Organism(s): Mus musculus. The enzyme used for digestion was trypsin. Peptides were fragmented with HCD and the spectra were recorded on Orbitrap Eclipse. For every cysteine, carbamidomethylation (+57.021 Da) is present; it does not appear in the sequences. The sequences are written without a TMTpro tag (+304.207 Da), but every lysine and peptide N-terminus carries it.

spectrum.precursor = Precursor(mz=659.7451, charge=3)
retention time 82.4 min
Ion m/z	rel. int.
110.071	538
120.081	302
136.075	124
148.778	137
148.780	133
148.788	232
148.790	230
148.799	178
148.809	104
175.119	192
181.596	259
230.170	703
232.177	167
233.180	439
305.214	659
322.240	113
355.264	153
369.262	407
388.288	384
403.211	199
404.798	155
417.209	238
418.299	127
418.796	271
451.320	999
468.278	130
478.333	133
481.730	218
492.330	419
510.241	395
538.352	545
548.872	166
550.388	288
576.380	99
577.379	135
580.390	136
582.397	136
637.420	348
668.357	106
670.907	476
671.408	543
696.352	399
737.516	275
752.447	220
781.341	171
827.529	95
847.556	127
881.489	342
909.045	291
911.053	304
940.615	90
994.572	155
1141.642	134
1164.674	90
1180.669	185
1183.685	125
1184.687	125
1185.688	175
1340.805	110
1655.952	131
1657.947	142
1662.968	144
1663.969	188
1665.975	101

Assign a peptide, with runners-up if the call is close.
KVFIEDVSK 0.99

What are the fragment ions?
m/z 120.081: immonium F
m/z 305.214: whole tag
m/z 369.262: b1++
m/z 418.796: b2++
m/z 451.320: y1
m/z 492.330: b3++
m/z 538.352: y2
m/z 548.872: b4++
m/z 637.420: y3
m/z 670.907: b6++
m/z 671.408: b6++ M+1
m/z 737.516: b1
m/z 752.447: y4
m/z 881.489: y5
m/z 994.572: y6
m/z 1141.642: y7
m/z 1340.805: b6

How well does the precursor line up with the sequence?
Taking 659.7449 as the calculated m/z, the error equals +0.3 ppm.

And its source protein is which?
Argininosuccinate synthase (Ass1, P16460), residues 58 to 66.

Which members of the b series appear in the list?
b1, b2, b3, b4 and b6.